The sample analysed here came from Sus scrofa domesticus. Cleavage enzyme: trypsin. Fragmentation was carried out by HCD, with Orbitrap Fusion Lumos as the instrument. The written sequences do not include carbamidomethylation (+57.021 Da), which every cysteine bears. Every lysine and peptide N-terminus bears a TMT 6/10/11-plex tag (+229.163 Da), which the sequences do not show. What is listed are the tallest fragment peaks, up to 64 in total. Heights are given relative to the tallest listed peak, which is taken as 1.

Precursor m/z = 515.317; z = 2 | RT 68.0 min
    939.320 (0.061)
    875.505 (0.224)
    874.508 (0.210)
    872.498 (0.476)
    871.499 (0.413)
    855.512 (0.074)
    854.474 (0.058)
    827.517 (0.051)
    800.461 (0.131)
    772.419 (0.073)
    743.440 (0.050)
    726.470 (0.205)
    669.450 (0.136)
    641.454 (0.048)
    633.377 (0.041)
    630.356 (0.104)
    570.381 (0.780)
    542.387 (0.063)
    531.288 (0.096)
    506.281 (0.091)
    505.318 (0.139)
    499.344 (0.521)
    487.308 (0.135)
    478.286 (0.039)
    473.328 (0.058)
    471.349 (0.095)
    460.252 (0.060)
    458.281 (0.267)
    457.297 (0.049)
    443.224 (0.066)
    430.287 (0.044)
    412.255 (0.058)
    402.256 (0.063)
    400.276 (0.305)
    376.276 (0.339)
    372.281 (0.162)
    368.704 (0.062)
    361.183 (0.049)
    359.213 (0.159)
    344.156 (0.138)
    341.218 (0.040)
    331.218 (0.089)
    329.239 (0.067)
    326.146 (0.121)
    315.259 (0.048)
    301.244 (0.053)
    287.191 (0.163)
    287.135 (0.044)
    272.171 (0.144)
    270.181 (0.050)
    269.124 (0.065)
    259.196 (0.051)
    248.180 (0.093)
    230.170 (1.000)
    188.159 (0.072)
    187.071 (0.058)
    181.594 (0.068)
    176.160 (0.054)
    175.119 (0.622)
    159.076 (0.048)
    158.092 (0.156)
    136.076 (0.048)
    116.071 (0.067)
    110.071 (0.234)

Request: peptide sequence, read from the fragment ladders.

A neutral mass of 1028.619 Da follows from the precursor at m/z 515.317 with charge 2+.

Reading from the C-terminal end, the y series starts at water plus a proton (19.018):
y1 175.119: +156.101 = R
y? 361.183: +186.064 = a gap, perhaps W, or A + D, or E + G
y? 460.252: +99.069 = V
y? 531.288: +71.036 = A
y? 630.356: +99.068 = V
y? 743.440: +113.084 = L/I
Gap from the last y ion to MH+: 286.19 = G with the terminal +229.16

We read the b series from the N-terminus, starting from a proton (1.007):
b1 287.191: +286.184 = G with the terminal +229.16
b2 400.276: +113.085 = L/I
b3 499.344: +99.068 = V
b4 570.381: +71.037 = A
b5 669.450: +99.069 = V
b6 726.470: +57.020 = G
b7 855.512: +129.042 = E
Whole peptide (MH+, less water) minus the last b ion: 156.10 = R

Peptide: GLVAVGER | calculated mass: 1028.618 Da. Telling L from I takes more than these masses.

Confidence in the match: confident, 99%
Fragment annotation: {"y1+": 175.119, "y3+": 361.183, "y4+": 460.252, "y5+": 531.288, "y6+": 630.356, "y7+": 743.440, "b1+": 287.191, "b2+": 400.276, "b3+": 499.344, "b4+": 570.381, "b5+": 669.450, "b6+": 726.470, "b7+": 855.512, "y1-NH3+": 158.092, "y2-NH3+": 287.135, "y3-NH3+": 344.156, "y4-NH3+": 443.224, "a1+": 259.196, "a2+": 372.281, "a3+": 471.349, "a4+": 542.387, "a5+": 641.454, "a7+": 827.517, "int. GE-CO": 159.076, "int. GE": 187.071, "int. VAV": 270.181, "cleaved tag": 230.170}